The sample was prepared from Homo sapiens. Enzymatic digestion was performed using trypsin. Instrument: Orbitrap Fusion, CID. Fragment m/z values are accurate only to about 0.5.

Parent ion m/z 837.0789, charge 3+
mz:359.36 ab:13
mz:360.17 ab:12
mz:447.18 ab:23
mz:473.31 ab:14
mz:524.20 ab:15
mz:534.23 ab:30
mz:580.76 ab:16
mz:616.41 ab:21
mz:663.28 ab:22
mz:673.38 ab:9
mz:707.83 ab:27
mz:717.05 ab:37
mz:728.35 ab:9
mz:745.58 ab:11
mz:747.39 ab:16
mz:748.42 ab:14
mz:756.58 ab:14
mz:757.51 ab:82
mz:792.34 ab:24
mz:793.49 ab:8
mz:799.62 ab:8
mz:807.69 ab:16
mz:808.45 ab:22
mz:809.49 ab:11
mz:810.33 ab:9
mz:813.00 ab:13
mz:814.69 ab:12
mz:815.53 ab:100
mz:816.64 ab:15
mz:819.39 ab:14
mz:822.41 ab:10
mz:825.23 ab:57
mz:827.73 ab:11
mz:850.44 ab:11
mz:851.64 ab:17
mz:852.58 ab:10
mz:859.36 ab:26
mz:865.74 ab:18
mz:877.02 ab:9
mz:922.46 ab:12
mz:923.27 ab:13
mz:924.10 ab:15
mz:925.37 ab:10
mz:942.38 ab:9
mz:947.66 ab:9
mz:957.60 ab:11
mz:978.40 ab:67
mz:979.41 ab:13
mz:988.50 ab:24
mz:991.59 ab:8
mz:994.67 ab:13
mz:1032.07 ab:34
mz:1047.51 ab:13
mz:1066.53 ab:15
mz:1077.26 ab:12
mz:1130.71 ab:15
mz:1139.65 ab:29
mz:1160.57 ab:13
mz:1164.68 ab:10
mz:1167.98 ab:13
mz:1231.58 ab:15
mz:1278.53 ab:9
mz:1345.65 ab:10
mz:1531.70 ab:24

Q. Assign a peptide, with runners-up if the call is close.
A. [TMT6plex]-VMSSIGNELANSVWEESSQGR [99%]

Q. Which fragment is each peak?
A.
ion	m/z
y3	360.17
y4	447.18
y5	534.23
y6	663.28
y7	792.34
y8	978.40
y11	1278.53
b5	747.39
b8	1047.51
b9	1160.57
b10	1231.58
b10^2	616.41
b11	1345.65
b11^2	673.38
b12^2	717.05
b13	1531.70
b14^2	859.36
b15^2	924.10
b16^2	988.50
b17^2	1032.07
b19^2	1139.65
b20^2	1167.98
b12-H2O^2	707.83
b13-H2O^2	757.51
b14-H2O^2	850.44
b18-H2O^2	1066.53
b19-H2O^2	1130.71
y7+i	793.49
y8+i	979.41

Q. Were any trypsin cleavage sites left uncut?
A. None.

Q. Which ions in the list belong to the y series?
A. y3, y4, y5, y6, y7, y8 and y11.